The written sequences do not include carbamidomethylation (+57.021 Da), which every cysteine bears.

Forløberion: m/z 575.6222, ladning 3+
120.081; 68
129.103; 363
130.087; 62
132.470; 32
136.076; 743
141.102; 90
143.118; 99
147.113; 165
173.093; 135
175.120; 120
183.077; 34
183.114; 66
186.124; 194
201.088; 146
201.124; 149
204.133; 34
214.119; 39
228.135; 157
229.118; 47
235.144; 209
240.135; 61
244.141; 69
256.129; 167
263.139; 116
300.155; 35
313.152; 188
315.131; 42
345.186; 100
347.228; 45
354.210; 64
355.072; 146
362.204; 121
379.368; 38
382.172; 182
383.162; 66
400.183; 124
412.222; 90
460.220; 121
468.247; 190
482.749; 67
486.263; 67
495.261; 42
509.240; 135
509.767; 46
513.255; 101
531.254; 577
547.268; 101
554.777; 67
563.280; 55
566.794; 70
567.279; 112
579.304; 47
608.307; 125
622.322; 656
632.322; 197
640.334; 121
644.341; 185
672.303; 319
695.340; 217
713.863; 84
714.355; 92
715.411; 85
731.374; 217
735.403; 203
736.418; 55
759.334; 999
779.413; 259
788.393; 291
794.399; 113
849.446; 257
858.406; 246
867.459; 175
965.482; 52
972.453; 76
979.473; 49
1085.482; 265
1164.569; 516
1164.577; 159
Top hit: EVKEPGINVSYM[Oxidation]NTK (prob. 0.99)
Precursor mass error: -0.2 ppm
Share of listed intensity explained: 45%
Protein: Endothelin-converting enzyme/putative endopeptidase (SAMN05444388_108136, A0A1M5RHI3)
Order not fixed by the main ion series: E1-V2, K3-G6, N13-T14
Annotated peaks:
mz,ion
147.113,y(1)
362.204,y(3)
509.240,y(4)
672.303,y(5)
759.334,y(6)
858.406,y(7)
972.453,y(8)
229.118,b(2)
640.334,b(6)
867.459,b(8)
129.103,y(1)-H2O
130.087,y(1)-NH3
173.093,y(3)-NH3++
608.307,y(5)-CH4SO
695.340,y(6)-CH4SO
468.247,b(4)-H2O
622.322,b(6)-H2O
735.403,b(7)-H2O
849.446,b(8)-H2O
201.124,a(2)
412.222,internal KEPG
136.076,imm. Y

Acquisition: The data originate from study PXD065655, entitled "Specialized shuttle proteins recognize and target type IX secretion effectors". The biological source of the sample is Flavobacterium johnsoniae. Sample conditions: strain: CJ1827 (streptomycin-resistant derivative of ATCC 17061); material: cell lysate; medium: Casitone Yeast Extract (CYE); extract: anti-GFP co-immunoprecipitation after DSSO cross-linking. Proteolysis was carried out with trypsin. The instrument in this experiment was Q Exactive Plus. Peaks come from MaxQuant's processed lists, in which most multiply charged fragments are given as 1+.